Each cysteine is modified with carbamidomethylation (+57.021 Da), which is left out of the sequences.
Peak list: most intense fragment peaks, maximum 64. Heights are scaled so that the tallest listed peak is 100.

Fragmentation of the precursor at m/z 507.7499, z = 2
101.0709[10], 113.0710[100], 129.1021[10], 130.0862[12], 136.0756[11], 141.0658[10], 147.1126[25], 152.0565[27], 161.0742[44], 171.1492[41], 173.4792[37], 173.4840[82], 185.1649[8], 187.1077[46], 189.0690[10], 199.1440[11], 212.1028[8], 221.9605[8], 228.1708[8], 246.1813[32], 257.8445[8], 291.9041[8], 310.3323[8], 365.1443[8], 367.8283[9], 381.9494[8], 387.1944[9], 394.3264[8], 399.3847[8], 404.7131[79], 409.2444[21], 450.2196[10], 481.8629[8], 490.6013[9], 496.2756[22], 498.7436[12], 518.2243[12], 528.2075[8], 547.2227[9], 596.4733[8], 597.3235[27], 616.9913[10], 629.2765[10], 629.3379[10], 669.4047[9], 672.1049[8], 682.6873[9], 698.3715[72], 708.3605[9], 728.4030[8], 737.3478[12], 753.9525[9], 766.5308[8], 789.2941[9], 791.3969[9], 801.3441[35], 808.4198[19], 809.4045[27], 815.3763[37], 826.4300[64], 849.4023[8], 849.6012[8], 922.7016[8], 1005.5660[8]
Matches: {"GMQTTSYVK": "very strong, 99%"}
Theoretical neutral mass: 1013.4852 Da; Error: +0.1 ppm; Intensity explained: 41%; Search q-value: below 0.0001; Precursor neutral mass: 1013.485 Da
Assignments:
imm. Q: 101.0709
y_1-H2O+: 129.1021
y_1-NH3+: 130.0862
imm. Y: 136.0756
y_1+: 147.1126
a_2+: 161.0742
b_2+: 189.0690
y_2-H2O+: 228.1708
y_2+: 246.1813
y_7-H2O++: 404.7131
y_3+: 409.2444
y_4+: 496.2756
p-H2O++: 498.7436
y_5+: 597.3235
y_6+: 698.3715
y_7-H2O+: 808.4198
y_7-NH3+: 809.4045
y_7+: 826.4300

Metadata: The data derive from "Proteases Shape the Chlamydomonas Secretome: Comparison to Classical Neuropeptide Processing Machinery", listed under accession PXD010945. The sample originates from Chlamydomonas reinhardtii. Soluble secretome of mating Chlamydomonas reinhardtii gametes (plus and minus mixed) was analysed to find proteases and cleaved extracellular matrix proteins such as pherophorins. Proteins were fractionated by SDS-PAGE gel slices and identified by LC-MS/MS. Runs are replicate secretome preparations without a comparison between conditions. The sample: material: soluble secretome of mating gametes; extract: SDS-PAGE gel slice, tryptic digest. Digestion of the proteins employed trypsin. Mass spectrometer Orbitrap Fusion, fragmentation HCD.